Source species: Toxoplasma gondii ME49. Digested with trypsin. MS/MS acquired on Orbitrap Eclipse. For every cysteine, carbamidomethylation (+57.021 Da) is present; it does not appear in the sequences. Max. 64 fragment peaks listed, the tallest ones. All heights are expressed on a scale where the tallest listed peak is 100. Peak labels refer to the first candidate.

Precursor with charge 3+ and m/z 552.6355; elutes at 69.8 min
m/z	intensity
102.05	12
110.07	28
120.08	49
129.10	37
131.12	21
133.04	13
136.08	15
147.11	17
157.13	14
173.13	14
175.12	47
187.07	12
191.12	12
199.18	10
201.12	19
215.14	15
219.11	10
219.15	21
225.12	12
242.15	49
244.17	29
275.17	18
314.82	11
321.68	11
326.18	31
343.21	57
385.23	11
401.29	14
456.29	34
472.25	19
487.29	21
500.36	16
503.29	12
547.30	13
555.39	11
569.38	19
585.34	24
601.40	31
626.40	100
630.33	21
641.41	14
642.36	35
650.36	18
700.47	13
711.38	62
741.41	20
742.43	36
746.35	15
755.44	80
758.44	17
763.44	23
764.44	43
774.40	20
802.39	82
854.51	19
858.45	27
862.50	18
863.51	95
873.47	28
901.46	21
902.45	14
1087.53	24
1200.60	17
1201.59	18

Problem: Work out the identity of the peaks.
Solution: 102.05 is E immonium, 120.08 is b2-NH3^2+, 133.04 is C(cam) immonium, 175.12 is y1, 321.68 is b6^2+, 326.18 is y3-NH3, 343.21 is y3, 456.29 is y4, 472.25 is b4, 569.38 is y5, 585.34 is b5, 626.40 is y6, 642.36 is b6, 755.44 is y7, 774.40 is a7, 802.39 is b7, 854.51 is y8, 873.47 is a8, 901.46 is b8, 1087.53 is b10, 1200.60 is b11

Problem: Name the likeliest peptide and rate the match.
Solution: RVESLGCVEGLIPAR
Chance of being right: 99%

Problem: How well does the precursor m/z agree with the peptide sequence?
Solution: Compared with the calculated m/z (552.6348), the error amounts to +1.3 ppm.

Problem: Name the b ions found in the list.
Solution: b4, b5, b6, b7, b8, b10 and b11.